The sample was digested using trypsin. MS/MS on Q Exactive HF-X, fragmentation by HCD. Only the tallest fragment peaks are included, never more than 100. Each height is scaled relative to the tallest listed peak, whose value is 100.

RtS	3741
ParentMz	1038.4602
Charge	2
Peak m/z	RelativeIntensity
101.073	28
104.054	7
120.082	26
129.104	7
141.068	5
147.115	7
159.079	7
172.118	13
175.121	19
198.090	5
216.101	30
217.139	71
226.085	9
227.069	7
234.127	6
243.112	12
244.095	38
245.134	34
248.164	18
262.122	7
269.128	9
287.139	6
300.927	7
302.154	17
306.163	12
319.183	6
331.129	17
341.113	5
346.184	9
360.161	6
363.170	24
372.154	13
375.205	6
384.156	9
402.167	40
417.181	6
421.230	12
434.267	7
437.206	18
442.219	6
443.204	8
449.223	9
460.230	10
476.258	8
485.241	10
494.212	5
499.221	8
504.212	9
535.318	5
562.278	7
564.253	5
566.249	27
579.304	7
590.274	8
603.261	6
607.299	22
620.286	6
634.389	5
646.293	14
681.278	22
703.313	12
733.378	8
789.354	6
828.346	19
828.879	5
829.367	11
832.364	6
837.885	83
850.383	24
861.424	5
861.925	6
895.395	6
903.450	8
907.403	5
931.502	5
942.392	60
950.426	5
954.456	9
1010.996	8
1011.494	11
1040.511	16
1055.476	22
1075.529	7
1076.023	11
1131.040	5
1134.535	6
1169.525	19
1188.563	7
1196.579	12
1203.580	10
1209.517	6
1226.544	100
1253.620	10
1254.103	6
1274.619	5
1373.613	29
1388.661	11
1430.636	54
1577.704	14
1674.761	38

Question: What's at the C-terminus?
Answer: Arginine, i.e. R.

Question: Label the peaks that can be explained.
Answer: y(10)+ = 1226.54, y(14)++ = 837.89, y(7)+ = 942.39, y(12)+ = 1430.64, b(4)+ = 402.17, y(14)+ = 1674.76, internal QD = 244.10, internal PF = 245.13, internal SQ = 216.10, y(11)+ = 1373.61, immonium Q = 101.07, y(4)+ = 566.25, immonium F = 120.08, b(8)+ = 850.38, y(8)+ = 1055.48, y(5)+ = 681.28, y(1)+ = 175.12, y(6)+ = 828.35, y(9)+ = 1169.53, y(3)+ = 437.21, internal PFG = 302.15, internal SQD = 331.13, y(13)+ = 1577.70, b(6)+ = 646.29, b(7)+ = 703.31, y(2)+ = 306.16, y(14)-NH3++ = 829.37, b(3)-H2O+ = 269.13, b(4)-H2O+ = 384.16, internal PFGF = 449.22, b(5)+ = 499.22, internal NF = 262.12, immonium M = 104.05, b(2)+ = 159.08, internal INF = 375.21, y(15)++ = 895.40, internal DPFG = 417.18, y(13)++ = 789.35, internal NF-CO = 234.13, internal PFGFGN = 620.29, b(3)+ = 287.14, b(11)+ = 1134.54, y(10)-NH3+ = 1209.52, internal DPF = 360.16, y(16)-H2O++ = 950.43, y(14)-H2O++ = 828.88, b(9)+ = 907.40, internal SQ-H2O = 198.09, b(2)-H2O+ = 141.07

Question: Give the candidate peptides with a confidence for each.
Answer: ASQDPFGFGNINFDEMMR
Probability correct: 0.99

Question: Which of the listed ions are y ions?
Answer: y1, y2, y3, y4, y5, y6, y7, y8, y9, y10, y11, y12, y13, y14 and y15.

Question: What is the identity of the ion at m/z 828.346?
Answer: What appears at m/z 828.346 is y(6)+, namely the last 6 residues (FDEMMR), charge 1+.